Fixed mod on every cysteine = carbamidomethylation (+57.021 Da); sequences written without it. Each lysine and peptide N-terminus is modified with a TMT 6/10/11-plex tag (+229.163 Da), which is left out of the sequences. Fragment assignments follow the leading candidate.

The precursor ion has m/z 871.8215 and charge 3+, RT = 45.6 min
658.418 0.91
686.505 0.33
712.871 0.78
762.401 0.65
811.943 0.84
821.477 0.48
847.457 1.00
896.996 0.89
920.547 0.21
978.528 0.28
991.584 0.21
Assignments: y4 at 658.42, b2 at 686.51, b8^2 at 712.87, b9^2 at 762.40, b10^2 at 811.94, y5 at 821.48, b11^2 at 847.46, b12^2 at 897.00, y6 at 920.55, b13^2 at 978.53, y7 at 991.58
Best hit: VKPPEGY[+79.9663]DVVAVYPNAK, probability 0.90
Mods: phosphorylation on Y7
Formula: C110[13C]12H193N23[15N]3O34P
Error: +7.8 ppm
Backbone bonds with an ion: 7 of 16
Species: Homo sapiens

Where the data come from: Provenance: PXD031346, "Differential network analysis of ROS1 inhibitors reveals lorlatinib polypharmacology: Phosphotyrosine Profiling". The sample originates from Homo sapiens. Cell lysates digested; phosphotyrosine peptides enriched by anti-pY immunoaffinity (PTMScan), TMT 11-plex labelled with DMSO bulk calibrator channel, pooled, IMAC-enriched, spiked with retention-time peptides; LC-MS/MS on Q Exactive. Conditions of this sample: strain: CUTO28; material: cells; health: ROS1-fusion-positive lung cancer; extract: phosphotyrosine peptides (immunoaffinity and IMAC enrichment); multiplexed conditions: four ROS1 inhibitors (including lorlatinib) and vehicle (DMSO), plus DMSO calibrator channel. The peptides come from proteins digested with trypsin. The spectra were recorded on Q Exactive.